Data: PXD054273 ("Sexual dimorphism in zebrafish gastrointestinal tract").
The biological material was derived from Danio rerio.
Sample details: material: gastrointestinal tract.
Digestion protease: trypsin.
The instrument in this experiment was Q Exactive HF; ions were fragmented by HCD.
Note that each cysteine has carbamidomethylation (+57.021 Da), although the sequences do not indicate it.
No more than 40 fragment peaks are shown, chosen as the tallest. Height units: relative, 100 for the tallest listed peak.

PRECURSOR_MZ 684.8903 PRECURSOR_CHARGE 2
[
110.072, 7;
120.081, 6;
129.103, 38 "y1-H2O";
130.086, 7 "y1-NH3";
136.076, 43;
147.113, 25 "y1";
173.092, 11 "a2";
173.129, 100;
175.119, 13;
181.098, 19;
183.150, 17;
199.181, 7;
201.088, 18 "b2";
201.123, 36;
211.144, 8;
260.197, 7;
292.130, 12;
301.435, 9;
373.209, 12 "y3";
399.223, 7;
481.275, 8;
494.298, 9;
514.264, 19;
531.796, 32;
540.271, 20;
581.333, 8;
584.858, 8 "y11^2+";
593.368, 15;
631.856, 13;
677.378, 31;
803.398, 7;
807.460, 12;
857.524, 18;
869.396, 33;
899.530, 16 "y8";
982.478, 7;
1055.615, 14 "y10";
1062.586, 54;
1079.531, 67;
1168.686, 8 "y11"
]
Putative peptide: AELGVDLGIKPEK
Reliability: 0.90
Close rivals: none
Formula: C61H105N15O20
Monoisotopic mass: 1367.7660 Da
Precursor mass error: +0.0 ppm
Matched intensity: 20%
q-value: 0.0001
Species: Danio rerio
Precursor neutral mass: 1367.766 Da
Stretches of unproven order: A1-E2, G4-V5, D6-K10, P11-E12